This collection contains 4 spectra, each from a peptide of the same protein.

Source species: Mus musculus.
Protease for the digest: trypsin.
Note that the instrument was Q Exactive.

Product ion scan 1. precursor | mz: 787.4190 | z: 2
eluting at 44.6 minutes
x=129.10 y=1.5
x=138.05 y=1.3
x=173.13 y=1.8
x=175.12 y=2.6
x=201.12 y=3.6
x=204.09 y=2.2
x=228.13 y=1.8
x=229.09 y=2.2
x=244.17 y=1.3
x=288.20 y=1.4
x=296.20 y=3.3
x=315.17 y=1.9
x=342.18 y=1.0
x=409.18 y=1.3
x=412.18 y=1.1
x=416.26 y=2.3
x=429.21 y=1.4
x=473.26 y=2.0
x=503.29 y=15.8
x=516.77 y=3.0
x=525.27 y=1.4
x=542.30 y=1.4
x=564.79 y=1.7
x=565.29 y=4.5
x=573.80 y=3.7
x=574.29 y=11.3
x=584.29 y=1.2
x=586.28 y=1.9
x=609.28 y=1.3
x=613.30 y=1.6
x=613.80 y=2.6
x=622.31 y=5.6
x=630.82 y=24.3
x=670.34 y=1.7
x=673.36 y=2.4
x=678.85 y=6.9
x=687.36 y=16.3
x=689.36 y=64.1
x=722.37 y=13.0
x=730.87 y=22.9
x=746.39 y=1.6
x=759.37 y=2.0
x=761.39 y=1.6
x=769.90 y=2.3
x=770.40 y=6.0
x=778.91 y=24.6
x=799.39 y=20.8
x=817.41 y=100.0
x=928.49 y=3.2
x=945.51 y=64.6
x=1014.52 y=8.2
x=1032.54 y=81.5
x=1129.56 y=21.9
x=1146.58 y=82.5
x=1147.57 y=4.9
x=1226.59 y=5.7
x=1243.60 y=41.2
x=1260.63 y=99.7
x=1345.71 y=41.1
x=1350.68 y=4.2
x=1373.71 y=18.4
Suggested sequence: LSINNSKQGESQLR
Probability: 99%
Also possible: none found
What each peak is: 173.13 a2, 175.12 y1, 201.12 b2, 228.13 internal IN, 229.09 internal NN, 288.20 y2, 296.20 b3-H2O, 315.17 internal SIN, 342.18 internal INN, 416.26 y3, 429.21 internal SINN, 473.26 y8++, 503.29 y4, 516.77 y9++, 525.27 b5-NH3, 542.30 b5, 564.79 y10-H2O++, 565.29 y10-NH3++, 573.80 y10++, 622.31 y11-NH3++, 630.82 y11++, 678.85 y12-NH3++, 687.36 y12++, 689.36 y6, 722.37 y13-NH3++, 730.87 y13++, 778.91 parent-NH3++, 817.41 y7, 928.49 y8-NH3, 945.51 y8, 1032.54 y9, 1129.56 y10-NH3, 1146.58 y10, 1243.60 y11-NH3, 1260.63 y11, 1373.71 y12

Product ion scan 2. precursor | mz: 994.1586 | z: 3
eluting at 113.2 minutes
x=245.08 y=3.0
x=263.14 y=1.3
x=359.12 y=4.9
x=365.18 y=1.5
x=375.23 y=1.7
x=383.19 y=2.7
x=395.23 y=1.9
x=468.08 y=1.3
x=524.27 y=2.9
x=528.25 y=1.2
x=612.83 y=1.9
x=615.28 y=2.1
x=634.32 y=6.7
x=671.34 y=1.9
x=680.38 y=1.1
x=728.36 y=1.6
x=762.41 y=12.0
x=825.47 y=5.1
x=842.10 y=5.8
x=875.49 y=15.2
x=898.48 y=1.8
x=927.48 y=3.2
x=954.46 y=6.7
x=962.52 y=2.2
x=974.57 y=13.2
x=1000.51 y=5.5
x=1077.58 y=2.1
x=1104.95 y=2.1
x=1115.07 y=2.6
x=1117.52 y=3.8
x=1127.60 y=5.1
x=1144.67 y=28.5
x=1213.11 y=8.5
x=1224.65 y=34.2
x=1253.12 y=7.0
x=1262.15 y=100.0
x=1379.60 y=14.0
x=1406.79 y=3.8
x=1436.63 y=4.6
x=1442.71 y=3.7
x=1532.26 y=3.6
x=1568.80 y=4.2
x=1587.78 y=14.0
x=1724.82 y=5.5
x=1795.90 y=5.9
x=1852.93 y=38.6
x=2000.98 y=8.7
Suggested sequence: DENVPPTVEFGPEYFDGLVIKSGDSLR
Probability: 99%
Also possible: none found
What each peak is: 245.08 b2, 359.12 b3, 375.23 y3, 395.23 internal VPPT, 524.27 internal PPTVE, 634.32 y6, 762.41 y7, 875.49 y8, 898.48 y16++, 974.57 y9, 1000.51 y18++, 1144.67 y11, 1253.12 y23-H2O++, 1262.15 y23++, 1795.90 y16, 1852.93 y17

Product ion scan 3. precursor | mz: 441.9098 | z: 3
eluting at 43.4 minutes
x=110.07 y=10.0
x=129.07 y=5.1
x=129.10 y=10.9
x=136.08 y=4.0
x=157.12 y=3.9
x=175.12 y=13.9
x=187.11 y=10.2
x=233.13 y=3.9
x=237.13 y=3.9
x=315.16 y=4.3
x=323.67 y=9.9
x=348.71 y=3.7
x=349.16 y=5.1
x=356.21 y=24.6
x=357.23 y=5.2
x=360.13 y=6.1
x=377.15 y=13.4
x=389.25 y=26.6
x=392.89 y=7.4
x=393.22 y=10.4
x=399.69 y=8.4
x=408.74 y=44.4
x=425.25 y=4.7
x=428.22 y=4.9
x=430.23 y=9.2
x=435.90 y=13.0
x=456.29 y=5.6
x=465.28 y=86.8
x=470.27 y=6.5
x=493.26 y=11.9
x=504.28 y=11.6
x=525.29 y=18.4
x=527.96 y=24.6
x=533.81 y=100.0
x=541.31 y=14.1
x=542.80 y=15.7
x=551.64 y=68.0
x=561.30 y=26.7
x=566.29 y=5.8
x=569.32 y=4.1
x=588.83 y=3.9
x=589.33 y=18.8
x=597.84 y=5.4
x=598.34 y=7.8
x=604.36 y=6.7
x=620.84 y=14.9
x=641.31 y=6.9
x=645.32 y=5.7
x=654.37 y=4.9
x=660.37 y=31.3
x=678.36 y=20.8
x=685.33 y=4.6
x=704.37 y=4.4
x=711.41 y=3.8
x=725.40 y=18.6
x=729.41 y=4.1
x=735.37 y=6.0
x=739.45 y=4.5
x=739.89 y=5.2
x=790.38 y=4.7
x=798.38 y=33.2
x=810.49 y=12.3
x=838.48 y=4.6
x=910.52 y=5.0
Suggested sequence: EQHIRVGDTLR
Probability: 99%
Also possible: none found
What each peak is: 110.07 imm H, 175.12 y1, 323.67 b5-H2O++, 356.21 y9+++, 377.15 b3-H2O, 389.25 y3, 408.74 y7++, 428.22 internal RVGD, 435.90 parent-H2O+++, 465.28 y8++, 504.28 y4, 525.29 y9-NH3++, 533.81 y9++, 561.30 y5, 589.33 y10-NH3++, 597.84 y10++, 598.34 y10++ 13C, 660.37 y6

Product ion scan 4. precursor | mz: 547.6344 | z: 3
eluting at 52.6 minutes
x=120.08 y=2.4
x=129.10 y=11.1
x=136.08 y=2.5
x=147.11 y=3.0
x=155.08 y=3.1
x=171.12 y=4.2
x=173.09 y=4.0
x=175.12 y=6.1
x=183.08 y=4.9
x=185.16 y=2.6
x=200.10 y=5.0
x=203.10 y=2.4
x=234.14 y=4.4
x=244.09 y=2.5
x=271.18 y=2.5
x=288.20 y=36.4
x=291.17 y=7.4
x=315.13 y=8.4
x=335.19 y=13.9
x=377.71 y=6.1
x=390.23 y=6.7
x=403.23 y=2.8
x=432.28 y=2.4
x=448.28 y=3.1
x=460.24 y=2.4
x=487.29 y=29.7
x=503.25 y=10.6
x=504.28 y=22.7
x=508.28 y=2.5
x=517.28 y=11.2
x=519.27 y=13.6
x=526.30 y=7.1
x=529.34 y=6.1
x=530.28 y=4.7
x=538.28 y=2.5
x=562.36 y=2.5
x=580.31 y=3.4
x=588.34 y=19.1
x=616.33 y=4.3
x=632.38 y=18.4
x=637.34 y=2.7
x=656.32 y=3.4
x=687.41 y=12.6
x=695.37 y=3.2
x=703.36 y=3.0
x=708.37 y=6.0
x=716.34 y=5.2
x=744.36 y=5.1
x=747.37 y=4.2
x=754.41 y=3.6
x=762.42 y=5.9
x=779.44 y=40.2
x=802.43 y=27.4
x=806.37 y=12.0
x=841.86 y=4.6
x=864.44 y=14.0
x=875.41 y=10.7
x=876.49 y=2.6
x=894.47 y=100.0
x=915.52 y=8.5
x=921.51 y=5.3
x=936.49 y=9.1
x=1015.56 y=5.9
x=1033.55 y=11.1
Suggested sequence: EAPTKAQIDVTPVGSK
Probability: 99%
Also possible: none found
What each peak is: 129.10 y1-H2O, 147.11 y1, 173.09 a2, 183.08 b2-H2O, 234.14 y2, 291.17 y3, 487.29 y5, 526.30 internal PTKAQ, 580.31 b6-H2O, 588.34 y6, 687.41 y7, 695.37 b14-H2O++, 708.37 b7-H2O, 802.43 y8, 915.52 y9, 936.49 b9-H2O

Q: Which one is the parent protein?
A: Titin (Ttn, A2ASS6).